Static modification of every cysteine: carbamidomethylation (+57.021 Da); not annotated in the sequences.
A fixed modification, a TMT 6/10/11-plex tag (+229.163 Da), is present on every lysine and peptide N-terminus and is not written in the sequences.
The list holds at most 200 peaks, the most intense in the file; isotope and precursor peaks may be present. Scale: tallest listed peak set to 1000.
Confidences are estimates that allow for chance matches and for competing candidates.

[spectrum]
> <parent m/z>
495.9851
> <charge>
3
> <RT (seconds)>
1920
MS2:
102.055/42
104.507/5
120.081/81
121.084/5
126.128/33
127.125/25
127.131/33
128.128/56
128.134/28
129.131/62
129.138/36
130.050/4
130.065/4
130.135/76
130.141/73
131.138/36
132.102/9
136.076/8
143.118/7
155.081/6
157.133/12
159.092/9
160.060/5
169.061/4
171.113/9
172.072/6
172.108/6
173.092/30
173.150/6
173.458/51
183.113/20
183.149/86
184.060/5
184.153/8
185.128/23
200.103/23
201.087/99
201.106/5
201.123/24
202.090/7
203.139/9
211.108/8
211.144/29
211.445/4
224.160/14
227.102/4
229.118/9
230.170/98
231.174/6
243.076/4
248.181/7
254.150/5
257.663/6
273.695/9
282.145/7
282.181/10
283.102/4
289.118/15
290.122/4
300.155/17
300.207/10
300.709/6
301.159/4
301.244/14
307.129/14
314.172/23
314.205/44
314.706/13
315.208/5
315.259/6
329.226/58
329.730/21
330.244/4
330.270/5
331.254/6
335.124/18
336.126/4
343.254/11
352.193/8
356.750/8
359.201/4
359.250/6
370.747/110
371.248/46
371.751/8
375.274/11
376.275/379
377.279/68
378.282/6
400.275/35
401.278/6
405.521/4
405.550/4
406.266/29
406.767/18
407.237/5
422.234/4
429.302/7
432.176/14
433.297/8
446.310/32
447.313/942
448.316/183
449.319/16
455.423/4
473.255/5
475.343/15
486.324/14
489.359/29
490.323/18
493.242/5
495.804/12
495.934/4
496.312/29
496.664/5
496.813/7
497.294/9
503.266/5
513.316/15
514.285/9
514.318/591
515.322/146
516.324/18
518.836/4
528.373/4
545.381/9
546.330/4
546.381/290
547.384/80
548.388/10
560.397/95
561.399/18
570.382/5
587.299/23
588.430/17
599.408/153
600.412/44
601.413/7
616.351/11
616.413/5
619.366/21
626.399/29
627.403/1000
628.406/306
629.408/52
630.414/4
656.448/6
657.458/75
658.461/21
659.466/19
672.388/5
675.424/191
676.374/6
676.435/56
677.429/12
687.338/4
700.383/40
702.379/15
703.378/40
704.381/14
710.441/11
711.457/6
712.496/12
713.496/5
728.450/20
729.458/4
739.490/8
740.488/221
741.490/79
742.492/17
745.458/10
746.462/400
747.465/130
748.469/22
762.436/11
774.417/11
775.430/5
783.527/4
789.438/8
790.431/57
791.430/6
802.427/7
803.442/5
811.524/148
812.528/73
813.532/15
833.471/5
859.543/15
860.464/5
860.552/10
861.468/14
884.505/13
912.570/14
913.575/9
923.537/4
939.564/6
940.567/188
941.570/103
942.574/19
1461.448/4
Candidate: VANIIAEVAK
How sure: firm, 99%
Could also be: none
Modified residues: only the fixed ones; Elemental formula: C62[13C]8H122N14[15N]2O18; Monoisotopic mass: 1484.9332 Da; Mass error: +0.2 ppm; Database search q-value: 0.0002; Measured neutral mass: 1484.933 Da; Order not fixed by the main ion series: V1-A2
Peaks accounted for: 376.275 y1 +K | 447.313 y2 +A | 224.160 y2²⁺ | 546.381 y3 +V | 273.695 y3²⁺ | 675.424 y4 +E | 746.462 y5 +A | 859.543 y6 +I | 400.275 b2 +VA | 514.318 b3 +N | 627.403 b4 +I | 740.488 b5 +I | 811.524 b6 +A | 940.567 b7 +E | 359.250 y1-NH3 | 429.302 y2-H2O | 528.373 y3-H2O | 728.450 y5-H2O | 923.537 b7-NH3 | 301.244 a1 | 486.324 a3 | 599.408 a4 | 712.496 a5 | 783.527 a6 | 912.570 a7 | 143.118 int VA-CO | 157.133 int IA-CO | 171.113 int VA | 173.092 int AE-CO | 185.128 int IA | 201.087 int AE | 201.123 int EV-CO | 211.108 int EV-H2O | 229.118 int EV | 282.145 int AEV-H2O | 300.155 int AEV | 314.172 int IAE | 102.055 imm(E) | 230.170 tag ion | 126.128 reporter ion | 127.125 reporter ion | 127.131 reporter ion | 128.128 reporter ion | 128.134 reporter ion | 129.131 reporter ion | 129.138 reporter ion | 130.135 reporter ion | 130.141 reporter ion | 131.138 reporter ion | 202.090 int AE iso1 | 231.174 tag ion iso1 | 301.159 int AEV iso1 | 377.279 y1 iso1 | 378.282 y1 iso2 | 401.278 b2 iso1 | 448.316 y2 iso1 | 449.319 y2 iso2 | 515.322 b3 iso1 | 516.324 b3 iso2 | 547.384 y3 iso1 | 548.388 y3 iso2 | 600.412 a4 iso1 | 601.413 a4 iso2 | 628.406 b4 iso1 | 629.408 b4 iso2 | 630.414 b4 iso3 | 713.496 a5 iso1 | 729.458 y5-H2O iso1 | 741.490 b5 iso1 | 742.492 b5 iso2 | 747.465 y5 iso1 | 748.469 y5 iso2 | 812.528 b6 iso1 | 813.532 b6 iso2 | 860.552 y6 iso1 | 913.575 a7 iso1 | 941.570 b7 iso1 | 942.574 b7 iso2

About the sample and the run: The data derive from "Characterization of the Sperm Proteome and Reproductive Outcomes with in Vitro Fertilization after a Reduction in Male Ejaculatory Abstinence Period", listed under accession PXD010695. This sample is of Homo sapiens origin. Experimental condition: material: sperm from semen; clinical group: normal. Digestion protease: trypsin. Mass spectrometer: Orbitrap Fusion. Fragmentation method: HCD.